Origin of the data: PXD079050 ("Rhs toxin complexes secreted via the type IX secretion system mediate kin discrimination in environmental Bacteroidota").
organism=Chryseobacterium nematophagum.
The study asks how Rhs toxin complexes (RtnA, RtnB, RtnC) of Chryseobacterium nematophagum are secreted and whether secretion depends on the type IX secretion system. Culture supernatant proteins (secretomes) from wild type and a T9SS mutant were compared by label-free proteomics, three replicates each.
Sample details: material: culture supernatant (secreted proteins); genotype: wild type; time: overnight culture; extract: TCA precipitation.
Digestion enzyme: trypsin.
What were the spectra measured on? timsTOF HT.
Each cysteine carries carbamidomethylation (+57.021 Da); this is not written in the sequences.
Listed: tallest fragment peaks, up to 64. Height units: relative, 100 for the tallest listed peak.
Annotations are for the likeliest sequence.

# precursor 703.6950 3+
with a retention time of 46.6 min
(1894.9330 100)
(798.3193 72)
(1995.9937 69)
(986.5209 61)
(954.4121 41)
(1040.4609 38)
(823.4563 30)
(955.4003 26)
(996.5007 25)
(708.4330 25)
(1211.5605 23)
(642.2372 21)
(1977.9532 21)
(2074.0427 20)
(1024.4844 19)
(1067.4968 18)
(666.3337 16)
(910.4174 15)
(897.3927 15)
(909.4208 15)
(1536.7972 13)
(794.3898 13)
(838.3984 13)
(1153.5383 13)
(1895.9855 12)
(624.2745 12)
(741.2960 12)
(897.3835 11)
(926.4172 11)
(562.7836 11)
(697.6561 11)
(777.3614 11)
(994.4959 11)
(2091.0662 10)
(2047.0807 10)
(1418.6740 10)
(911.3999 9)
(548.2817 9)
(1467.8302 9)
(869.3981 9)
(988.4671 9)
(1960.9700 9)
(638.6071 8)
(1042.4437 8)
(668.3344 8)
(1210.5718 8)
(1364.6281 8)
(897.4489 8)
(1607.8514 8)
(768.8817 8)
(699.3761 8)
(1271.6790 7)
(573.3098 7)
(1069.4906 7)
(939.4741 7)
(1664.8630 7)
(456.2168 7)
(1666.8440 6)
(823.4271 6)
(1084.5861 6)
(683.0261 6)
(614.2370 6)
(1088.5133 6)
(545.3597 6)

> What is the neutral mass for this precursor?
The expression (m/z − 1.00728) × 3 evaluates to 2108.063 Da.

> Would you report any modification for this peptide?
No.

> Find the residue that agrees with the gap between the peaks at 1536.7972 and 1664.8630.
The gap equals 128.0658 and corresponds to glutamine (Q), which has a residue mass of 128.0586.

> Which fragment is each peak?
y5	545.3597
y6	708.4330
y7	823.4563
y8	986.5209
y10	1271.6790
y12	1536.7972
y12 2+	768.8817
y13	1664.8630
y14 2+	897.4489
y15	1894.9330
y16	1995.9937
b7	838.3984
b8	1024.4844
y15-NH3 2+	939.4741
y16-H2O	1977.9532

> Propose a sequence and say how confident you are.
LTTEQHQWVYDYIVSVK
P(correct): 99%

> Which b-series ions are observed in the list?
b7 and b8.

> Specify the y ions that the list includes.
y5, y6, y7, y8, y10, y12, y13, y14, y15 and y16.